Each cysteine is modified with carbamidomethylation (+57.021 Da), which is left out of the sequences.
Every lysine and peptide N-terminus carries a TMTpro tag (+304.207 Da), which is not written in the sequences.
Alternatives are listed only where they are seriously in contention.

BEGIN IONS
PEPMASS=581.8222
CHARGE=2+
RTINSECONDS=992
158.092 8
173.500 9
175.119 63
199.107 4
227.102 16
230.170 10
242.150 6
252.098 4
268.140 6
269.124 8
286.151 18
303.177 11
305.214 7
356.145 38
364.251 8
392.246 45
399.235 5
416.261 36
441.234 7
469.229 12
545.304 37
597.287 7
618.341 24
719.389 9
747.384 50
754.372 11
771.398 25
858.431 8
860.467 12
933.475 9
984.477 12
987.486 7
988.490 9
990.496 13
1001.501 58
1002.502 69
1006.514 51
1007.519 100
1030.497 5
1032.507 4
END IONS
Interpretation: SPEEIQR
How sure: 99%
Mods: only the fixed ones | Molecular formula: C43[13C]7H84N12[15N]2O17 | Precursor mass error: -1.4 ppm | Bond coverage: 5 of 6 | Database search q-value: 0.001 | Order not fixed by the main ion series: P2-E3
Assigned peaks: 158.092 (y(1)-NH3) | 175.119 (y(1)) | 199.107 (internal PE-CO) | 227.102 (internal PE) | 242.150 (internal IQ) | 286.151 (y(2)-NH3) | 303.177 (y(2)) | 305.214 (cleaved tag) | 356.145 (internal PEE) | 364.251 (a(1)) | 392.246 (b(1)) | 399.235 (y(3)-NH3) | 416.261 (y(3)) | 469.229 (internal PEEI) | 545.304 (y(4)) | 597.287 (internal PEEIQ) | 618.341 (b(3)) | 719.389 (a(4)) | 747.384 (b(4)) | 754.372 (y(6)-NH3) | 771.398 (y(6)) | 860.467 (b(5))

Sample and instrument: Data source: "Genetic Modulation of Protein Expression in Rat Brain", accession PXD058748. Species: Rattus norvegicus. Experimental condition: material: whole brain. Cleaved with trypsin. Acquisition details: instrument Orbitrap Fusion, fragmentation HCD.